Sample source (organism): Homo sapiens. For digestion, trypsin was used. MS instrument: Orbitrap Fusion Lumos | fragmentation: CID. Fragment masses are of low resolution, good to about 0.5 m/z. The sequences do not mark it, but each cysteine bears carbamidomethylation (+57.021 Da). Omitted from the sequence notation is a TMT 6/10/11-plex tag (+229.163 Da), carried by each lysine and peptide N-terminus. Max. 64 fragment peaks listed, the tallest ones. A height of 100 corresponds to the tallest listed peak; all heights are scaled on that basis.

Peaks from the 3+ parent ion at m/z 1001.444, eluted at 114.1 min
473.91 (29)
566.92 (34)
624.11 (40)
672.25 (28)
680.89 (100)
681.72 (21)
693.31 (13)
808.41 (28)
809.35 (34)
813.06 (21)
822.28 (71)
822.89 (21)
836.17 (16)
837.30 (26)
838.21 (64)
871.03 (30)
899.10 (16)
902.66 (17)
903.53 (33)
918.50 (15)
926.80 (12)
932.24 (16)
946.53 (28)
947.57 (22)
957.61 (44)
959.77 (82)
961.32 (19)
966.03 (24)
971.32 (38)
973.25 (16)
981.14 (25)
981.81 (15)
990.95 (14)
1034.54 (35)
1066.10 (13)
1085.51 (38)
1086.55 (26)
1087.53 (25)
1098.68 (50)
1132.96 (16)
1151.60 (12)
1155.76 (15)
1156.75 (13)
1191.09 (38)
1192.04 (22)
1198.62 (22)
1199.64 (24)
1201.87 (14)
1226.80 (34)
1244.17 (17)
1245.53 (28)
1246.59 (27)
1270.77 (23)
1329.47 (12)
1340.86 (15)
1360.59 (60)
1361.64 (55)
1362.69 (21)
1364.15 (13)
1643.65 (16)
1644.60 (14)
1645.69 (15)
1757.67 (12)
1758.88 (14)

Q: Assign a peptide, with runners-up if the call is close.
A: YAHDDDWIDPTDMLNYDAASGTMR 99%

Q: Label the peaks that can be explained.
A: 693.31 [y7], 808.41 [y8], 971.32 [y9], 1085.51 [y10], 1198.62 [y11], 1329.47 [y12], 822.28 [y15^2+], 1757.67 [y16], 1201.87 [y21^2+], 946.53 [b6], 473.91 [b6^2+], 566.92 [b7^2+], 1245.53 [b8], 1360.59 [b9], 680.89 [b9^2+], 837.30 [b12^2+], 959.77 [b14^2+], 1155.76 [b17^2+], 1191.09 [b18^2+], 1226.80 [b19^2+], 813.06 [y15-H2O^2+], 947.57 [b6 iso1], 1246.59 [b8 iso1], 1361.64 [b9 iso1]

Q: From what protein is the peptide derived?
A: Chloride channel CLIC-like protein 1 (CLCC1, Q96S66), residues 17 to 40.

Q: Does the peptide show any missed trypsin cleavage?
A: No missed cleavages.

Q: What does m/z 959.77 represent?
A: What appears at m/z 959.77 is b14^2+, namely the first 14 residues (YAHDDDWIDPTDML), charge 2+.